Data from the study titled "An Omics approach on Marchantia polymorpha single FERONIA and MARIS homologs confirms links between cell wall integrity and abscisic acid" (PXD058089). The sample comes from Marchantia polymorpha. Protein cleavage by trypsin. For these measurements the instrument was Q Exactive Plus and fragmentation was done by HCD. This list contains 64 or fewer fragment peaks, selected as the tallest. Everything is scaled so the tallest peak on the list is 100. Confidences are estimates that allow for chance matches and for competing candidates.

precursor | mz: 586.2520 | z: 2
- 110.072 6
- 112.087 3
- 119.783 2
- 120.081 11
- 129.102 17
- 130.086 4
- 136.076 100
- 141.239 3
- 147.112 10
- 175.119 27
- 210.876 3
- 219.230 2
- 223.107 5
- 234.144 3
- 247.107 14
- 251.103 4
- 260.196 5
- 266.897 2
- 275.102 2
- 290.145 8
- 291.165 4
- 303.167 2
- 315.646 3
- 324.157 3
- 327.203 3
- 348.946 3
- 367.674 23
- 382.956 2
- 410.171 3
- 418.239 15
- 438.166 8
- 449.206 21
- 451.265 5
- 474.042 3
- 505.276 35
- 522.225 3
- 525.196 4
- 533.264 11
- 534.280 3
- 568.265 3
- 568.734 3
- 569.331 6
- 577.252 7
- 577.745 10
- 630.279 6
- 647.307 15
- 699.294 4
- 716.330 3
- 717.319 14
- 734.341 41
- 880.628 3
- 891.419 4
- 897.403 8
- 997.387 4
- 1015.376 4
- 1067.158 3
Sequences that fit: {"[Gln->pyro-Glu]-QYYSNDKDR": "confident, 99%"}
Monoisotopic mass: 1170.4942 Da | Explained intensity: 70% | Bond coverage: 7 of 8 | Protein: 2-oxoglutarate dehydrogenase, mitochondrial (AXG93_4188s1010, A0A176WDE6) | Residues: 400-408 | Organism: Marchantia polymorpha | Precursor neutral mass: 1170.489 Da
Fragment assignments: imm(R-NH3) = 112.09; imm(Y) = 136.08; y1+ = 175.12; internal-YS-CO = 223.11; a2+ = 247.11; internal-YS = 251.10; b2+ = 275.10; y2+ = 290.15; y5-NH3++ = 315.65; y5++ = 324.16; y6++ = 367.67; a3+ = 410.17; y3+ = 418.24; b3+ = 438.17; y7++ = 449.21; y8-NH3++ = 522.23; b4+ = 525.20; y4+ = 533.26; precursor-H2O++ = 577.25; precursor-NH3++ = 577.75; y5-NH3+ = 630.28; y5+ = 647.31; y6-H2O+ = 716.33; y6-NH3+ = 717.32; y6+ = 734.34; y7+ = 897.40; b8+ = 997.39